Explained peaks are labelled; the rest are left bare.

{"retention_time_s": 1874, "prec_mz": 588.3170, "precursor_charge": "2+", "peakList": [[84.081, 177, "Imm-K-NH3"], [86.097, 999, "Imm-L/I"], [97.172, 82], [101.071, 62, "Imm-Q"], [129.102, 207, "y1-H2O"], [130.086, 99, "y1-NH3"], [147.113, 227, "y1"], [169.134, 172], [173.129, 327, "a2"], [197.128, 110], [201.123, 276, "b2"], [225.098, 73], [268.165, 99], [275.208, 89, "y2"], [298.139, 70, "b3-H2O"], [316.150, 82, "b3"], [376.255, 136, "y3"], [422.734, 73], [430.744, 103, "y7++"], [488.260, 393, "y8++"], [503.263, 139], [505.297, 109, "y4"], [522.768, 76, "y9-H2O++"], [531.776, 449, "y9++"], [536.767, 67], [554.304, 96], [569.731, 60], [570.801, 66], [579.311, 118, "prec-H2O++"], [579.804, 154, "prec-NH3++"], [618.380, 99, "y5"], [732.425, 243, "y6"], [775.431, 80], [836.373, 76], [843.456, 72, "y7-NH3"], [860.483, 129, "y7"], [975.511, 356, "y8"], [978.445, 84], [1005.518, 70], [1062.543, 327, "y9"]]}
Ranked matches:
1. LSDQNLETKK, probability 99%
Mods: none | Elemental formula: C49H86N14O19 | Calculated mass: 1174.6194 Da | Mass error: +0.1 ppm | Share of listed intensity explained: 80% | From protein: Eukaryotic translation initiation factor 4G1, isoform B (eIF4G1, A8DZ29) | Position in protein: 1381-1390 | Measured neutral mass: 1174.619 Da

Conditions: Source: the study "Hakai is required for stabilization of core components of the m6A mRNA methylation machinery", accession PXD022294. The sample was sourced from Drosophila melanogaster. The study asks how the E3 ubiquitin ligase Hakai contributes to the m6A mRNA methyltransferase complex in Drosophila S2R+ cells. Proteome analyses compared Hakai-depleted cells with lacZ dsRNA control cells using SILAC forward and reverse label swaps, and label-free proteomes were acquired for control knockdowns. Sample conditions: strain: S2R+; material: cells; genotype: control knockdown (lacZ dsRNA). Proteins were digested with trypsin. The fragmentation method was HCD, and the measurements were made on Q Exactive Plus.